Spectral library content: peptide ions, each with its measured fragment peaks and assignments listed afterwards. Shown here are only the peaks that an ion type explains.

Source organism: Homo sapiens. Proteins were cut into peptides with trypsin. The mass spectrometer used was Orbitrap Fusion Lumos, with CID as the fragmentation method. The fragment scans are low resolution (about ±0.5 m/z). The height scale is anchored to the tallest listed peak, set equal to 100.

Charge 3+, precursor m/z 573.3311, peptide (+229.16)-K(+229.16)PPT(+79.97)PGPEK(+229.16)
376.3[3] (y1)
377.4[1] (y1 iso1)
378.8[2] (y5²⁺)
420.3[4] (y6-H3PO4²⁺)
432.9[100] (b4-H3PO4²⁺)
481.8[10] (b4²⁺ or b5-H3PO4²⁺)
510.0[2] (b6-H3PO4²⁺)
517.4[2] (y8-H3PO4²⁺)
587.4[6] (b1)
602.5[6] (y3)
659.3[2] (y4)
756.5[50] (y5)
839.6[1] (y6-H3PO4)
Certainty: almost certain, 99%